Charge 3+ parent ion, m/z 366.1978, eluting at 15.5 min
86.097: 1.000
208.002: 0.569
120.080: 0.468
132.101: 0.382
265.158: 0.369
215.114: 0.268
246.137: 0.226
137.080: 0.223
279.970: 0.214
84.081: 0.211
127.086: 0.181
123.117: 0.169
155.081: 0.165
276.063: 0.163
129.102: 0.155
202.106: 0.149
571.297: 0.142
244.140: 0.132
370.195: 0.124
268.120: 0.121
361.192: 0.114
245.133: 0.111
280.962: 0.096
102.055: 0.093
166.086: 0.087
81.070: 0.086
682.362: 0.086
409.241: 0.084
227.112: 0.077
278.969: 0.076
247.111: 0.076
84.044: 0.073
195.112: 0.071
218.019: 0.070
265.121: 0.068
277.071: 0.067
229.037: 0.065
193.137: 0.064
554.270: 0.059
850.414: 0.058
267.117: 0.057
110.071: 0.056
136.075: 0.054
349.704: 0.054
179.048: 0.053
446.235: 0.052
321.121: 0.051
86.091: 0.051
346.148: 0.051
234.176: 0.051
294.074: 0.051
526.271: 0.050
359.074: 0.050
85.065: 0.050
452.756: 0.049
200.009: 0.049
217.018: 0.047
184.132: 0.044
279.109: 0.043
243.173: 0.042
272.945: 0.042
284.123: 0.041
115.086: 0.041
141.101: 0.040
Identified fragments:
| m/z | ion |
|---|---|
| 84.044 | Imm-E-H2O |
| 84.081 | Imm-K-NH3 |
| 86.097 | Imm-L/I |
| 102.055 | Imm-E |
| 120.080 | Imm-F |
| 132.101 | y1 |
| 136.075 | Imm-Y |
| 227.112 | b2-NH3 |
| 244.140 | b2 |
| 284.123 | int GPE |
| 361.192 | b6-H2O²⁺ |
| 370.195 | b6²⁺ |
| 554.270 | b4 |
| 682.362 | b5 |
Ranking:
  SRYFKGPEL, 0.98
PTMs: none; Precursor neutral mass: 1095.572 Da

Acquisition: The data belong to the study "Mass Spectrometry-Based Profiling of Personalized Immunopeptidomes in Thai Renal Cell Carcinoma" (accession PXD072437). The biological source of the sample is Homo sapiens. Conditions of this sample: material: kidney tumour tissue; clinical group: renal cell carcinoma; extract: HLA class I immunopeptides (W6/32 immunoprecipitation); fraction: 3. Peptides analyzed as is, no protease digest. Mass spectrometer used: Q Exactive HF.